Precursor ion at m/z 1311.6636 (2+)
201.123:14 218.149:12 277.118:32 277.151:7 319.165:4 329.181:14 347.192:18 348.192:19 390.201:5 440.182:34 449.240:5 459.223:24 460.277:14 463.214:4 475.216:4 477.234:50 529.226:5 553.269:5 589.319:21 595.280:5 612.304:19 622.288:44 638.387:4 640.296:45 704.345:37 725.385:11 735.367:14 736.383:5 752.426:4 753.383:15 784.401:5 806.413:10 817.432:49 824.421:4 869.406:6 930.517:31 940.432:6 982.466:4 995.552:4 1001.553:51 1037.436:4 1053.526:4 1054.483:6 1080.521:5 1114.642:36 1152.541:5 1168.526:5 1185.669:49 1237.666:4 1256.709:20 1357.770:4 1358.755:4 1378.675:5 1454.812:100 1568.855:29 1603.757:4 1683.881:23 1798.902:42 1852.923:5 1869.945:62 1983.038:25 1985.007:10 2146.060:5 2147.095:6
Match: SIFEYIADDNPTAALALLDEIEAK (firm)
Calculated monoisotopic mass: 2621.3112 Da
Matched intensity: 89%
Bonds covered: 21 of 23
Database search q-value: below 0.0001
Source protein: Addiction module toxin, RelE/StbE family (Pden_3592, A1B816)
Protein's organism: Paracoccus denitrificans
Observed mass: 2621.313 Da
Stretches of unproven order: S1-I2, A23-K24
What each peak is: 201.123 b2+ | 218.149 y2+ | 277.118 int. FE | 329.181 y3-H2O+ | 347.192 y3+ | 348.192 b3+ | 390.201 int. IFE | 440.182 int. FEY | 449.240 a4+ | 459.223 b4-H2O+ | 460.277 y4+ | 477.234 b4+ | 553.269 int. IFEY | 589.319 y5+ | 612.304 a5+ | 622.288 b5-H2O+ | 640.296 b5+ | 704.345 y6+ | 725.385 a6+ | 735.367 b6-H2O+ | 753.383 b6+ | 806.413 b7-H2O+ | 817.432 y7+ | 824.421 b7+ | 930.517 y8+ | 1001.553 y9+ | 1054.483 b9+ | 1114.642 y10+ | 1168.526 b10+ | 1185.669 y11+ | 1256.709 y12+ | 1357.770 y13+ | 1454.812 y14+ | 1568.855 y15+ | 1603.757 b15-H2O+ | 1683.881 y16+ | 1798.902 y17+ | 1852.923 y18-NH3+ | 1869.945 y18+ | 1983.038 y19+

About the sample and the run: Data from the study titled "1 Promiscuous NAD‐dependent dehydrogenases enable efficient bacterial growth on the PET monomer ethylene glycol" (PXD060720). Sampled organism(s): Paracoccus denitrificans SD1. Cell pellets lysed in detergent with heat and sonication, reduced (TCEP), alkylated (iodoacetamide), SP3 cleanup and tryptic digest, C18 desalting; nanoLC C18 reversed-phase, Orbitrap, data-independent acquisition. Digested with trypsin. Instrument = Orbitrap Exploris 480; fragmentation = HCD.